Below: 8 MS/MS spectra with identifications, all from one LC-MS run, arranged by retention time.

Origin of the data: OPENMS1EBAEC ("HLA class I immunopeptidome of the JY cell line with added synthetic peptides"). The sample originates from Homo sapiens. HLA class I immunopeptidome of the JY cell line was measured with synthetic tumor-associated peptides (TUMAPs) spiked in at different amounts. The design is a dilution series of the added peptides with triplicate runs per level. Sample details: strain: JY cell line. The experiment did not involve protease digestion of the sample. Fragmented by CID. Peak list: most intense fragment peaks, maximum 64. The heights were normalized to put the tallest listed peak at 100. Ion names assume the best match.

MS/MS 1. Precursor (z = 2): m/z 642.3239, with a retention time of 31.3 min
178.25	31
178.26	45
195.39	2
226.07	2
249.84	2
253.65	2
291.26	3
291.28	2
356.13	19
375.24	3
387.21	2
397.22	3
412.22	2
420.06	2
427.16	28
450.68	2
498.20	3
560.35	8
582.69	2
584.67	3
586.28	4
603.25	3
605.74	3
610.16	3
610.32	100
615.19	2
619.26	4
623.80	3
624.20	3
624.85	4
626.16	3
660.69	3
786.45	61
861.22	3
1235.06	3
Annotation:
- b3+, 356.13
- y3+, 375.24
- int PEGK, 412.22
- b4+, 427.16
- b5+, 498.20
- y5+, 560.35
- precursor-CH4SO++, 610.32
- y7+, 786.45
Putative peptide: (-17.03)-QPM(+15.99)AAPEGKRSL (prob. 0.90)

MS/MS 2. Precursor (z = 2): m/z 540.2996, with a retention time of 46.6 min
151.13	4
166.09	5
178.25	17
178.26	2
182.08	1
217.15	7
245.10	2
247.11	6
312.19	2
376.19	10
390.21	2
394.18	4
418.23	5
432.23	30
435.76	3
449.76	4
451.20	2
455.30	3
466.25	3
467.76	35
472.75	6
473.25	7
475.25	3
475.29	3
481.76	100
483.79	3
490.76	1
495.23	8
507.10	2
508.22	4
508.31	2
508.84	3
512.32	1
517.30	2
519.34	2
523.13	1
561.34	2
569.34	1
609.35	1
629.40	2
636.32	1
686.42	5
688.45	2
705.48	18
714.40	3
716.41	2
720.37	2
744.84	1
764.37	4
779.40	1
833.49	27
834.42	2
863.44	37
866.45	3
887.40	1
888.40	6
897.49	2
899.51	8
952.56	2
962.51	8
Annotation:
- y2+, 217.15
- b2+, 247.11
- int FGGK, 390.21
- b3+, 394.18
- b8++, 432.23
- b4+, 451.20
- int KQVV, 455.30
- b9-H2O++, 472.75
- b9-NH3++, 473.25
- b9++, 481.76
- y9++, 490.76
- b5+, 508.22
- y6+, 629.40
- b6+, 636.32
- y7+, 686.42
- b7+, 764.37
- y8+, 833.49
- b8+, 863.44
- b9+, 962.51
Putative peptide: VM(+15.99)FGGKQVVV (prob. 0.99)

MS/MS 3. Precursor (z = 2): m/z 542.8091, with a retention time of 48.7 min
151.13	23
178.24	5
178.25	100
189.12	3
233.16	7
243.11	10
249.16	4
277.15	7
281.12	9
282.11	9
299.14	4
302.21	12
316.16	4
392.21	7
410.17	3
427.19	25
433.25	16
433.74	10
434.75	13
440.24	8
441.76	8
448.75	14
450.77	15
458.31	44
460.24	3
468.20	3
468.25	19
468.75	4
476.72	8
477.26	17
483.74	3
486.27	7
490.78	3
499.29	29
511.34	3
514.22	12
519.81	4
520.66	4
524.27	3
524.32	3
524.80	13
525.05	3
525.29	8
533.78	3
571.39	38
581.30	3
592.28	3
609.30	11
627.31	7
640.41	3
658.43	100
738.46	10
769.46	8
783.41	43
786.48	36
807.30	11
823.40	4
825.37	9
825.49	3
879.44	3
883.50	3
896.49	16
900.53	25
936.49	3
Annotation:
- y2+, 189.12
- int NQ, 243.11
- b3-H2O+, 281.12
- b3-NH3+, 282.11
- b3+, 299.14
- y3+, 302.21
- b7++, 392.21
- b4-NH3+, 410.17
- b4+, 427.19
- b8-NH3++, 440.24
- y8-H2O++, 441.76
- b8++, 448.75
- y8++, 450.77
- y4+, 458.31
- b9-H2O++, 468.25
- b9-NH3++, 468.75
- b9++, 477.26
- y9-NH3++, 490.78
- y9++, 499.29
- b5+, 514.22
- y5+, 571.39
- b6-H2O+, 609.30
- b6+, 627.31
- y6-H2O+, 640.41
- y6+, 658.43
- y7-NH3+, 769.46
- b7+, 783.41
- y7+, 786.48
- y8-NH3+, 883.50
- b8+, 896.49
- y8+, 900.53
- b9-NH3+, 936.49
Putative peptide: SPNQSLRLGL (prob. 0.99)

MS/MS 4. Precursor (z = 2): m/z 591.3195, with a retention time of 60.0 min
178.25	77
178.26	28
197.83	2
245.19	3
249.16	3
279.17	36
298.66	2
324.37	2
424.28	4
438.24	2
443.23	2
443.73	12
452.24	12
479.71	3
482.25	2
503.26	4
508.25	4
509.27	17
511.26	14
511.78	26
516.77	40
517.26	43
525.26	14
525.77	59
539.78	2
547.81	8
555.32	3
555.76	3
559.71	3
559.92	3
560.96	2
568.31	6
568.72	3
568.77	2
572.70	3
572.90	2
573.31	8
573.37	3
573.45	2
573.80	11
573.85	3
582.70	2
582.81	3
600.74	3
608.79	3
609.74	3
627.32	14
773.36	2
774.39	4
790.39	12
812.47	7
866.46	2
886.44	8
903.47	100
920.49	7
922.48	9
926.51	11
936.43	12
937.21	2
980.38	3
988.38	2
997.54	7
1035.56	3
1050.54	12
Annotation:
- y2+, 279.17
- b8-H2O++, 443.23
- b8-NH3++, 443.73
- b8++, 452.24
- b9-H2O++, 516.77
- b9-NH3++, 517.26
- b9++, 525.77
- y9++, 547.81
- y4+, 555.32
- precursor-NH3++, 582.81
- b6+, 627.32
- b7-NH3+, 773.36
- b7+, 790.39
- y6+, 812.47
- b8-NH3+, 886.44
- b8+, 903.47
- y7+, 926.51
- y8+, 997.54
- b9+, 1050.54
Putative peptide: SPANTRYLFL (prob. 0.99)

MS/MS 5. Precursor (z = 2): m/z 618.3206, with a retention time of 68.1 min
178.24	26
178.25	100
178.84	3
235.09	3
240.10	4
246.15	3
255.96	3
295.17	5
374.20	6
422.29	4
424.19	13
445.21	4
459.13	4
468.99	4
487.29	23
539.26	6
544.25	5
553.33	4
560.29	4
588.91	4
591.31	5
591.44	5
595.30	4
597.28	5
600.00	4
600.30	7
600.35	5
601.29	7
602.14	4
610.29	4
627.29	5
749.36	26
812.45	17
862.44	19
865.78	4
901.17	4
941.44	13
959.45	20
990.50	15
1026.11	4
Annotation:
- y2+, 246.15
- y3+, 374.20
- b3+, 424.19
- y4+, 487.29
- b6+, 749.36
- y7+, 812.45
- b7+, 862.44
- b8+, 990.50
Putative peptide: M(+15.99)LYPEVIQQV (prob. 0.90)

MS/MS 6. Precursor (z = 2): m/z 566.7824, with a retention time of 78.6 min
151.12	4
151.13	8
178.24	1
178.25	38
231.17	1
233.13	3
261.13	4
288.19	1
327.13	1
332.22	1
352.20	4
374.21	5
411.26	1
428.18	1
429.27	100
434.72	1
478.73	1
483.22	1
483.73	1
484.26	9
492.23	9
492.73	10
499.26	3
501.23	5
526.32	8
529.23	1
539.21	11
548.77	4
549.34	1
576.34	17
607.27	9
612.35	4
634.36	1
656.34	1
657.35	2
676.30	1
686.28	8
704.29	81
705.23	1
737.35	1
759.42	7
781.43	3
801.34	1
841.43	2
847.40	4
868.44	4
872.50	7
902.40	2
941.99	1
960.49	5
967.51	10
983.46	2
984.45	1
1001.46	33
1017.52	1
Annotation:
- y2+, 231.17
- b2+, 327.13
- y3+, 332.22
- y4-H2O+, 411.26
- b3+, 428.18
- y4+, 429.27
- b4-H2O+, 539.21
- y5+, 576.34
- a5+, 676.30
- b5-H2O+, 686.28
- b5+, 704.29
- b6+, 801.34
- b7+, 902.40
- b8+, 1001.46
Putative peptide: YYTEFPTVL (prob. 0.99)

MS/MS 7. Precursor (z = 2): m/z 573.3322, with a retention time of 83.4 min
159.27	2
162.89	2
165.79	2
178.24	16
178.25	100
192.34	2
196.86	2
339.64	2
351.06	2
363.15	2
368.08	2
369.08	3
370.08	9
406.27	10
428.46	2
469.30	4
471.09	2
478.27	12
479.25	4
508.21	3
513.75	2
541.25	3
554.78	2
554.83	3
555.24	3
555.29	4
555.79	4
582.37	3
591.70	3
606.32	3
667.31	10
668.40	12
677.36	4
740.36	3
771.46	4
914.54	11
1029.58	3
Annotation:
- b4+, 469.30
- y4+, 478.27
- y6+, 606.32
- b7+, 668.40
- y7+, 677.36
- b9+, 914.54
Putative peptide: ILLEAGAFVNV (prob. 0.90)

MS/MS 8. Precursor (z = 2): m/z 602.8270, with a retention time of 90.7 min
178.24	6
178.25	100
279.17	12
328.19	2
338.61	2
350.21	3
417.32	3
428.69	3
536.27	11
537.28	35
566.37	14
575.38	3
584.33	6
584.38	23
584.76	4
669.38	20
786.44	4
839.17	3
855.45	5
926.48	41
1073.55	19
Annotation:
- y2+, 279.17
- y3+, 350.21
- y5+, 536.27
- b6+, 669.38
- b8+, 855.45
- b9+, 926.48
- b10+, 1073.55
Putative peptide: VLLEDVDAAFL (prob. 0.90)